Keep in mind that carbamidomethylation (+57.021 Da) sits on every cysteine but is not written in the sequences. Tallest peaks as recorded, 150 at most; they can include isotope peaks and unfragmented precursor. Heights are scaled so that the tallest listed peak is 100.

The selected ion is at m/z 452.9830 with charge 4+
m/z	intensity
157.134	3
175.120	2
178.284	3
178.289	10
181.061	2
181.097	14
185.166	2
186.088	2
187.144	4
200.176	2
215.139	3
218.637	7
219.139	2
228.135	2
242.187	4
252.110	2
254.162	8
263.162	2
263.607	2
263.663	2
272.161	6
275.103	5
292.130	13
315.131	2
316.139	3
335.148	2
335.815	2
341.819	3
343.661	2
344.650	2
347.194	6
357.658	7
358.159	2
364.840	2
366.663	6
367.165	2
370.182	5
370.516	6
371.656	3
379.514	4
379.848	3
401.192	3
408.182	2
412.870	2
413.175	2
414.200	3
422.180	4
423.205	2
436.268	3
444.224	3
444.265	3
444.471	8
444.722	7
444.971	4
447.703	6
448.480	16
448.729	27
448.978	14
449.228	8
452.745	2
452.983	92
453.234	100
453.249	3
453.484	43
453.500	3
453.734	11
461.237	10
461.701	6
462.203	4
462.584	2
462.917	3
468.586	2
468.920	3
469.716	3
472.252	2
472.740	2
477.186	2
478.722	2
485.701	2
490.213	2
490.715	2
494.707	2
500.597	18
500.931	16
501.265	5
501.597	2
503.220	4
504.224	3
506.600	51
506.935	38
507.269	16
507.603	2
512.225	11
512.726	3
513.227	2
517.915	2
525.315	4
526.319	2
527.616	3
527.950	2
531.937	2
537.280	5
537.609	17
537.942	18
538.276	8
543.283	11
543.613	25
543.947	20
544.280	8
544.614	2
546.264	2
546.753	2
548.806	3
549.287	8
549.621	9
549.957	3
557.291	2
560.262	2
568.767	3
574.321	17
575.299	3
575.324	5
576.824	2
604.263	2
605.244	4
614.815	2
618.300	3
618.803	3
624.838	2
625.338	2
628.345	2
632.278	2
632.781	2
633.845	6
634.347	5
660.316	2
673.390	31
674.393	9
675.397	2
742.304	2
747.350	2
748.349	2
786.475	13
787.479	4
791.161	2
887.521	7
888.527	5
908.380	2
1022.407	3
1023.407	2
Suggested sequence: YQGGHNAGHTLVINGE[+14.0157]K - probable
Modified residues: methylation on E16; Elemental formula: C78H121N25O25; Calculated monoisotopic mass: 1807.8965 Da; Precursor error: +3.5 ppm; Explained intensity: 62%; Cleavages seen: 11 of 16; Residues whose order the peaks leave open: A7-H9, G15-K17
Identified fragments:
ion	m/z
int(QG)	186.088
int(TL-CO)	187.144
int(TL)	215.139
int(IN)	228.135
int(HN)	252.110
b(5)-NH3^2	263.607
y(2)-H2O	272.161
b(2)-NH3	275.103
b(2)	292.130
int(NGE[+14.0157])	315.131
b(10)^3	341.819
y(3)	347.194
b(11)^3	379.514
b(11)^3 M+1	379.848
y(8)^2	444.265
precursor-H2O^4	448.480
precursor-NH3^4	448.729
precursor-NH3^4 M+1	448.978
precursor-NH3^4 M+2	449.228
precursor^4	452.983
precursor^4 M+1	453.234
precursor^4 M+2	453.484
precursor^4 M+3	453.734
y(4)	461.237
b(9)^2	461.701
b(9)^2 M+1	462.203
y(13)^3	468.586
b(10)-H2O^2	503.220
y(15)^3	506.600
y(15)^3 M+1	506.935
y(15)^3 M+2	507.269
y(15)^3 M+3	507.603
b(10)^2	512.225
b(10)^2 M+1	512.726
b(10)^2 M+2	513.227
y(16)^3	549.287
y(16)^3 M+1	549.621
y(16)^3 M+2	549.957
y(5)-NH3	557.291
b(11)^2	568.767
y(5)	574.321
y(5) M+1	575.324
y(11)^2	576.824
b(12)^2	618.300
b(12)^2 M+1	618.803
y(12)-H2O^2	624.838
y(12)-H2O^2 M+1	625.338
y(12)^2	633.845
y(12)^2 M+1	634.347
y(6)	673.390
y(6) M+1	674.393
y(6) M+2	675.397
y(7)	786.475
y(7) M+1	787.479
y(8)	887.521
y(8) M+1	888.527

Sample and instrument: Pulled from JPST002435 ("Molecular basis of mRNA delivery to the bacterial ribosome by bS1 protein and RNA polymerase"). Sample source (organism): Escherichia coli. Recorded for this sample: fraction: peptide SEC fraction 10. The enzyme used for digestion was trypsin. Precursors were fragmented using HCD; instrument: Orbitrap Fusion Lumos.